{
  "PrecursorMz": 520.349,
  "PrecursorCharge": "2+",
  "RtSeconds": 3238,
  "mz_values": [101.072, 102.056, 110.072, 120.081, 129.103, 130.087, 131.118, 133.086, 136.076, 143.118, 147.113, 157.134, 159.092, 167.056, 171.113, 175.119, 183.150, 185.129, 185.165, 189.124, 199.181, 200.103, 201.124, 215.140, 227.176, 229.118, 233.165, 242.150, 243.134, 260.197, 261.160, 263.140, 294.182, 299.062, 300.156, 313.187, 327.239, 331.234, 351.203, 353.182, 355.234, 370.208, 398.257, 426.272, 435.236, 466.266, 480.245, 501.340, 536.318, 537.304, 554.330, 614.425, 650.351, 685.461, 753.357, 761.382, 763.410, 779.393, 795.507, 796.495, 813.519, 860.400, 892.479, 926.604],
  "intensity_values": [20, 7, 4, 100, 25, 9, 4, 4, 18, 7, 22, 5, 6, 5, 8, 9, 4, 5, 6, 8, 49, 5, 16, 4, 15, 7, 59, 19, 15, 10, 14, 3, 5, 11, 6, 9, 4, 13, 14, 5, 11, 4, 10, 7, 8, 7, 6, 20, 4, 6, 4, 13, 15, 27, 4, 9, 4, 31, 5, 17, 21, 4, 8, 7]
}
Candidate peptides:
* ILQAIGIALK 99%
Elemental formula: C49H90N12O12; Calculated mass: 1038.6801 Da; Matched intensity: 40%; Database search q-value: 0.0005; Measured neutral mass: 1038.683 Da
Annotation: a2 at 199.181; y7 at 685.461; y1-H2O at 129.103; y1 at 147.113; y8 at 813.519; y5 at 501.340; imm Q at 101.072; internal AIG at 242.150; y8-NH3 at 796.495; b2 at 227.176; y6 at 614.425; y3 at 331.234; b3 at 355.234; y2 at 260.197; internal LQA at 313.187; y1-NH3 at 130.087; b4 at 426.272; y9 at 926.604; internal QAIG at 370.208; a3 at 327.239

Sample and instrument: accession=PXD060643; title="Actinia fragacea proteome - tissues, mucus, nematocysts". Material from Actinia fragacea was analysed. Sample details: extract: SDT buffer protein extract, trypsin digest. The peptides come from proteins digested with trypsin. MS instrument: Q Exactive HF | fragmentation: HCD.